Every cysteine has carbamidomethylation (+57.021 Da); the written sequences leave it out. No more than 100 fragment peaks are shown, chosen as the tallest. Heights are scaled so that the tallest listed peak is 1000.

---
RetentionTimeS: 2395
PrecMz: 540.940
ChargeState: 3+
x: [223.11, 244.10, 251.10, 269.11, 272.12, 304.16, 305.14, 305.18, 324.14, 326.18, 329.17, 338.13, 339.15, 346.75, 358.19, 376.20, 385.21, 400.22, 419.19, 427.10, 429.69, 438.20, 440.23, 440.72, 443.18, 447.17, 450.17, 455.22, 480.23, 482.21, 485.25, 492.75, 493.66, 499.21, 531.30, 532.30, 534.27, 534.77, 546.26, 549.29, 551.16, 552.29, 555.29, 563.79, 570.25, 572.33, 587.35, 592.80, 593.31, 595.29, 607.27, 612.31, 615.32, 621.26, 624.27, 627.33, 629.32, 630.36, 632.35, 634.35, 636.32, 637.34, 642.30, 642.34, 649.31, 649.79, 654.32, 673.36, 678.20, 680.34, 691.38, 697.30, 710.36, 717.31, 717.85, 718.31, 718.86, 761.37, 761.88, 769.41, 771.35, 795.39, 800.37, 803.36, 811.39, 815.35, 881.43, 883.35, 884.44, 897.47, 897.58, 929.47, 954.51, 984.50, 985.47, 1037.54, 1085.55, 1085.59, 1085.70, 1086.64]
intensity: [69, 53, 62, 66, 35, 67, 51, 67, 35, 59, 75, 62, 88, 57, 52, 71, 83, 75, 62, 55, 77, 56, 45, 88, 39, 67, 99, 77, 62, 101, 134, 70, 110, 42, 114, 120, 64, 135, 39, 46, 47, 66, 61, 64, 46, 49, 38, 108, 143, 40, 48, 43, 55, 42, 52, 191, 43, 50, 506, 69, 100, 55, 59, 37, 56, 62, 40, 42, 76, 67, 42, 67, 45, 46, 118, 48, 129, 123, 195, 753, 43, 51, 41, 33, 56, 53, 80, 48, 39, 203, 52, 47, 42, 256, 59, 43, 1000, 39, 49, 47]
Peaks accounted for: 531.30 y4, 632.35 y5, 769.41 y6, 385.21 y6++, 897.47 y7, 984.50 y8, 492.75 y8++, 1085.55 y9, 592.80 y10++, 636.32 y11++, 717.85 y12++, 761.37 y13++, 615.32 y5-NH3, 376.20 y6-H2O++, 440.23 y7-H2O++, 440.72 y7-NH3++, 534.27 y9-H2O++, 534.77 y9-NH3++, 627.33 y11-H2O++, 419.19 b4-H2O, 338.13 SYS internal, 482.21 HTGW internal, 761.88 y13++ 13C
Leading candidate: VSYSVTSQHTGWIR
Chance of being right: 0.99
PTMs: none
Elemental formula: C72H109N21O22
Theoretical neutral mass: 1619.8056 Da
Share of listed intensity explained: 50%
Backbone bonds with an ion: 10 of 13
Protein: Immunoglobulin heavy variable 4-3 (A0A8C1ZTB1)
Protein positions: 30-43
Measured neutral mass: 1619.798 Da
Residues whose order the peaks leave open: G11-R14

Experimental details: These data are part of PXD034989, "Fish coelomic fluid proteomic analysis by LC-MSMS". Cleavage enzyme: trypsin. MS used: timsTOF Pro.